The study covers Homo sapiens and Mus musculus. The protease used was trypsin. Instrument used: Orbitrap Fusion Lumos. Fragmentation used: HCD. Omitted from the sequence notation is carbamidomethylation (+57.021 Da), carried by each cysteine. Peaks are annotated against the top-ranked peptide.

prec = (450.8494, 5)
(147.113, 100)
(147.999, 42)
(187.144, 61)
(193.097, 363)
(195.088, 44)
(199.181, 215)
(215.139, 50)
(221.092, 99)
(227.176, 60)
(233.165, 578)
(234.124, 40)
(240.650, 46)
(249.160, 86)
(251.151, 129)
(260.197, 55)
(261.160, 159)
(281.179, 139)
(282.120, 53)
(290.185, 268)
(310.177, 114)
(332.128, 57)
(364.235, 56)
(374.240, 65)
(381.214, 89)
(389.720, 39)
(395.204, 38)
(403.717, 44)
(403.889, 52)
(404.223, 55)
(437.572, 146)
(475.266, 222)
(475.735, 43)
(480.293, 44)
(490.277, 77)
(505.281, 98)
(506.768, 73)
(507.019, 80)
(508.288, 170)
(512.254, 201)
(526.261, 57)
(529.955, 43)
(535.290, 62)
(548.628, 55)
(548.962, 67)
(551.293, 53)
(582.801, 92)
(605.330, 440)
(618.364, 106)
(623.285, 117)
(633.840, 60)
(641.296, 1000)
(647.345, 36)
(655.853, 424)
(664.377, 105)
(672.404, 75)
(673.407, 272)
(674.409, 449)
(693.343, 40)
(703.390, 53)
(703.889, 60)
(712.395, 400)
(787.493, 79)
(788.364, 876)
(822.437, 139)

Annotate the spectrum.
147.11 = y1+, 199.18 = a2+, 227.18 = b2+, 260.20 = y2+, 282.12 = internal-HGS, 364.24 = b3+, 374.24 = y3+, 395.20 = internal-LHGS, 403.89 = y11+++, 404.22 = y11+++ isotope, 437.57 = y12+++, 475.27 = y13+++, 480.29 = a5+, 490.28 = b5-H2O+, 505.28 = y4+, 508.29 = b5+, 548.63 = y15+++, 548.96 = y15+++ isotope, 605.33 = y11++, 618.36 = y5+, 647.35 = y12-NH3++, 655.85 = y12++, 664.38 = b7+, 703.39 = y13-H2O++, 703.89 = y13-NH3++, 712.40 = y13++, 822.44 = y15++

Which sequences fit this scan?
ILHGSVGYLTPRSGGHLMNLK
Confidence: secure, 99%

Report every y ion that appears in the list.
y1, y2, y3, y4, y5, y11, y12, y13 and y15.

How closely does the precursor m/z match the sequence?
Using the theoretical m/z of 450.8493, one obtains an error of +0.1 ppm.

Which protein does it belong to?
Mediator of RNA polymerase II transcription subunit 1 (MED1, Q15648, Homo sapiens), residues 203 to 223.

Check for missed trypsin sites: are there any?
1; cleavage was missed after R12.